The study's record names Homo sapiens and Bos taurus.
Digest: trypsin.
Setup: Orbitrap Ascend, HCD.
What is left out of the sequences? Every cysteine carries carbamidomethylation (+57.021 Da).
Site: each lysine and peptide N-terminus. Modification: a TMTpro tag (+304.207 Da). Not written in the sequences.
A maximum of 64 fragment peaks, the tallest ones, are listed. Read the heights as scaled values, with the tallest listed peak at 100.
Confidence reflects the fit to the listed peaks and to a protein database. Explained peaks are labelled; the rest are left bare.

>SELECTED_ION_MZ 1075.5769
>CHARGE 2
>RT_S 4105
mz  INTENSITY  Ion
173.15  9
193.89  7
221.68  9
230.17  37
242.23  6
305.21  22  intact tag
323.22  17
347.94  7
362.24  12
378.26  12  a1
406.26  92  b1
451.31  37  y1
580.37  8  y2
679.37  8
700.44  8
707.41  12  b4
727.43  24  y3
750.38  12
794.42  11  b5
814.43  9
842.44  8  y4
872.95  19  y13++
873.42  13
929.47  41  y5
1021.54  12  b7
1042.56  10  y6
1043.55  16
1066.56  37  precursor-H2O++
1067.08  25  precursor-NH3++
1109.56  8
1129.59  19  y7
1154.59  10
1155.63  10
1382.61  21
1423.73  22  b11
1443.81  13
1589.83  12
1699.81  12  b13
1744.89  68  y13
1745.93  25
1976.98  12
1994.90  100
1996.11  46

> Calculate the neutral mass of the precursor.
2149.139 Da, the result of (m/z minus 1.00728) times 2.

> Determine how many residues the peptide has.
14 residues.

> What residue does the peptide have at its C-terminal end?
Residue: lysine (K).

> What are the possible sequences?
TPGFSVQSISDFEK
ID confidence: 99%

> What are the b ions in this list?
b1, b4, b5, b7, b11 and b13.

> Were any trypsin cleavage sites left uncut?
Zero.

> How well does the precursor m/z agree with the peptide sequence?
The theoretical m/z is 1075.5849, which gives an error of -7.4 ppm.

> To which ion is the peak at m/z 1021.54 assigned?
You are looking at b7 at m/z 1021.54, which corresponds to the first 7 residues (TPGFSVQ), charge 1+.